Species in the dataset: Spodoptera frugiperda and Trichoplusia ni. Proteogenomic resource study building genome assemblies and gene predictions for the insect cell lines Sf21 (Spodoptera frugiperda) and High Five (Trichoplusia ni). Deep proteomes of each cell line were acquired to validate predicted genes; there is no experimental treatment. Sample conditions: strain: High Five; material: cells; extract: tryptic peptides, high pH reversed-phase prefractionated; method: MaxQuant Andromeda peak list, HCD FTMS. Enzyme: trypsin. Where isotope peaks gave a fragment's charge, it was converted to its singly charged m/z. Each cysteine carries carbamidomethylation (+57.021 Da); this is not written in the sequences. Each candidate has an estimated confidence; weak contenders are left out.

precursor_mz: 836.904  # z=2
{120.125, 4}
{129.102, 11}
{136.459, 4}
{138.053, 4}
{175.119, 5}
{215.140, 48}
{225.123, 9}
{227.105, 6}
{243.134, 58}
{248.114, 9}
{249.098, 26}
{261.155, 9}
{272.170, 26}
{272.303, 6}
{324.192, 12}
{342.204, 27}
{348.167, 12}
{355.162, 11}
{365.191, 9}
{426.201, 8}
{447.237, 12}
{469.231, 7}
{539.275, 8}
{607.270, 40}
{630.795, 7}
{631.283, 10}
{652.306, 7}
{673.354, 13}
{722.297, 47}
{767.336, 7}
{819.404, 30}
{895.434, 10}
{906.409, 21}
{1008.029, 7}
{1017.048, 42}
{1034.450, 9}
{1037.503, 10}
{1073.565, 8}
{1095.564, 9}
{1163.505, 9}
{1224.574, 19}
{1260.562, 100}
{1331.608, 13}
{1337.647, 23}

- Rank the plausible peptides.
  EIVAPEQALN[Deamidated]CWGGK
Conf.: high, 99%
Other possibilities: none found

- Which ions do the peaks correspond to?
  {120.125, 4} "?"
{129.102, 11} "y1-H2O"
{136.459, 4} "?"
{138.053, 4} "?"
{175.119, 5} "?"
{215.140, 48} "a2"
{225.123, 9} "b2-H2O"
{227.105, 6} "internal PE"
{243.134, 58} "b2"
{248.114, 9} "?"
{249.098, 26} "?"
{261.155, 9} "y3"
{272.170, 26} "?"
{272.303, 6} "?"
{324.192, 12} "b3-H2O"
{342.204, 27} "b3"
{348.167, 12} "?"
{355.162, 11} "internal PEQ"
{365.191, 9} "?"
{426.201, 8} "internal APEQ"
{447.237, 12} "y4"
{469.231, 7} "?"
{539.275, 8} "?"
{607.270, 40} "y5"
{630.795, 7} "y11²⁺"
{631.283, 10} "?"
{652.306, 7} "?"
{673.354, 13} "?"
{722.297, 47} "y6"
{767.336, 7} "?"
{819.404, 30} "?"
{895.434, 10} "?"
{906.409, 21} "y8"
{1008.029, 7} "?"
{1017.048, 42} "?"
{1034.450, 9} "?"
{1037.503, 10} "?"
{1073.565, 8} "?"
{1095.564, 9} "?"
{1163.505, 9} "y10"
{1224.574, 19} "?"
{1260.562, 100} "y11"
{1331.608, 13} "y12"
{1337.647, 23} "?"

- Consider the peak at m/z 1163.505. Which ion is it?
  m/z 1163.505 is identified as y10, representing the last 10 residues (EQALNCWGGK), charge 1+.

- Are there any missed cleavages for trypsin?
  The peptide contains none.

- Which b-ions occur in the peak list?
  b2 and b3.